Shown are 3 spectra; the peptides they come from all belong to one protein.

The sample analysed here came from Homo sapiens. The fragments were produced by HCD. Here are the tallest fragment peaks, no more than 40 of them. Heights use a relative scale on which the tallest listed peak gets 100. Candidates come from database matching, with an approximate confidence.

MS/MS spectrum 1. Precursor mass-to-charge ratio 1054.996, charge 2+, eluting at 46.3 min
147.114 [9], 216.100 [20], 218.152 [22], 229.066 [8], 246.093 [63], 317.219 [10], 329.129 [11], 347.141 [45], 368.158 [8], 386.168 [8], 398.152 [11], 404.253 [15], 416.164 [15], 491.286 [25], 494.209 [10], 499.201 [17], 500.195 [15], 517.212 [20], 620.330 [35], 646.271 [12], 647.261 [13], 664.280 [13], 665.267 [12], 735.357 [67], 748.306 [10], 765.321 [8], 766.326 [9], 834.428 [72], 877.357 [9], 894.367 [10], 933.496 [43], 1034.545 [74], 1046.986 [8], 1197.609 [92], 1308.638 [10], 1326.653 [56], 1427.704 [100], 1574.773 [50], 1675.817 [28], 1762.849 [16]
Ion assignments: y1 = 147.114, y2 = 218.152, y3 = 317.219, y4 = 404.253, y5 = 491.286, y6 = 620.330, y7 = 735.357, y8 = 834.428, y9 = 933.496, y10 = 1034.545, y11 = 1197.609, y12 = 1326.653, y13 = 1427.704, y14 = 1574.773, y15 = 1675.817, y16 = 1762.849, b2 = 246.093, b3 = 347.141, y12-H2O = 1308.638, b2-NH3 = 229.066, b3-H2O = 329.129, b4-H2O = 416.164, b5-H2O = 517.212, b6-H2O = 664.280, b6-NH3 = 665.267, b8-H2O = 894.367, int. NT = 216.100
Candidates, best first:
1) MNTSTFTEYTVVDESSVAK, almost certain

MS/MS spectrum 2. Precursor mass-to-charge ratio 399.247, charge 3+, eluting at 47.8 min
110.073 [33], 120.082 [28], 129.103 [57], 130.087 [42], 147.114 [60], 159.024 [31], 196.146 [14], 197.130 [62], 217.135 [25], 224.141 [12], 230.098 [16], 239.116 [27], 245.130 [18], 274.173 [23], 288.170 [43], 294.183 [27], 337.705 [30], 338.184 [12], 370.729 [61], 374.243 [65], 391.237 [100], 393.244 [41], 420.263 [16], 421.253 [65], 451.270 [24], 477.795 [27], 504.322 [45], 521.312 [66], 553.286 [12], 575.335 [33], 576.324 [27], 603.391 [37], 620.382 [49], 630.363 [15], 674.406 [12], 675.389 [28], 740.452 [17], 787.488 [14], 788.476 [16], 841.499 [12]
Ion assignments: y1 = 147.114, y2 = 294.183, y3 = 391.237, y4 = 504.322, y5 = 603.391, y6 = 740.452, y6++ = 370.729, y7 = 841.499, y7++ = 421.253, y8++ = 477.795, y1-H2O = 129.103, y1-NH3 = 130.087, b2-H2O = 224.141, b5-H2O = 575.335, b5-NH3 = 576.324, b5-H2O++ = 288.170, b6-H2O = 674.406, b6-NH3 = 675.389, b6-H2O++ = 337.705, b7-H2O = 787.488, b7-NH3 = 788.476, precursor-H2O+++ = 393.244, int. PF-CO = 217.135, int. TH = 239.116, int. PF = 245.130, int. THV = 338.184, int. ITHV = 451.270, immonium H = 110.073, immonium F = 120.082
Candidates, best first:
1) QLITHVLPFK, almost certain

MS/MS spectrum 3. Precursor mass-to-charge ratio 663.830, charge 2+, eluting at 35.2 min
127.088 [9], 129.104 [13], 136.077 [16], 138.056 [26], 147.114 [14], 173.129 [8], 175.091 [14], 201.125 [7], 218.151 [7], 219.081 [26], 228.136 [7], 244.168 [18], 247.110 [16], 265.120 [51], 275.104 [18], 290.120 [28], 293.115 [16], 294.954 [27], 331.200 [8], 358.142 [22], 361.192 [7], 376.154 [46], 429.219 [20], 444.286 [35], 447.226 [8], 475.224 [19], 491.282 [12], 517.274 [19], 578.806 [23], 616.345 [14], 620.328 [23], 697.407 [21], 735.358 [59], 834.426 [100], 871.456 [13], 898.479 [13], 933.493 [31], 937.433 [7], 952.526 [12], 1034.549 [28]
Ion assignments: y1 = 147.114, y2 = 218.151, y5 = 491.282, y6 = 620.328, y7 = 735.358, y8 = 834.426, y9 = 933.493, y10 = 1034.549, b2 = 293.115, y1-H2O = 129.104, y2-NH3 = 201.125, b2-H2O = 275.104, b3-H2O = 376.154, b4-H2O = 475.224, a2 = 265.120, immonium Y = 136.077
Candidates, best first:
1) EYTVVDESSVAK, almost certain

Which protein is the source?
All-trans-retinol dehydrogenase [NAD(+)] ADH7 (ADH7, P40394).

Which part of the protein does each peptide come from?
MNTSTFTEYTVVDESSVAK (153-171), EYTVVDESSVAK (160-171), QLITHVLPFK (356-365).

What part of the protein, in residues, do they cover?
Residue count: 29 covered of 386 total (8%).